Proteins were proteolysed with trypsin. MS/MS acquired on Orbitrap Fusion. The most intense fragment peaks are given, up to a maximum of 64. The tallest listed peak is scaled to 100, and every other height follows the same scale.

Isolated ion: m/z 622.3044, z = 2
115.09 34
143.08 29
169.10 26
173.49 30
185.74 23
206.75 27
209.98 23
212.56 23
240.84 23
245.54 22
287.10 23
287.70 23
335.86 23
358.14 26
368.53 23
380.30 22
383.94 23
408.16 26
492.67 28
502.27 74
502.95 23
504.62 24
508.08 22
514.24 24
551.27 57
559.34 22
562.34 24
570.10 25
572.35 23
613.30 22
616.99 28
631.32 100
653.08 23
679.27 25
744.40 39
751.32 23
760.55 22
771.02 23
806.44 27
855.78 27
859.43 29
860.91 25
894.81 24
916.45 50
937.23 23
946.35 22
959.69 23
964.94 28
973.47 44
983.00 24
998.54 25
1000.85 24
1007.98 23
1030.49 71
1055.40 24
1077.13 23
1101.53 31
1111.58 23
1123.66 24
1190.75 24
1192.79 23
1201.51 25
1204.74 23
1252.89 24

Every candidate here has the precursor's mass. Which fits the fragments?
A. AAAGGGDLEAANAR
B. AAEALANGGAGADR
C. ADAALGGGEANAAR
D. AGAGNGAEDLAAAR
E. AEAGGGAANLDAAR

AAAGGGDLEAANAR, option A. A count of matched b and y ions gives 11 for A, 3 for B, 3 for C, 0 for D and 0 for E.

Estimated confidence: high
Peak identities:
115.09  a2
143.08  b2
287.10  GGGD internal
502.27  y5
551.27  y12²⁺
613.30  b8
631.32  y6
744.40  y7
859.43  y8
916.45  y9
973.47  y10
1030.49  y11
1101.53  y12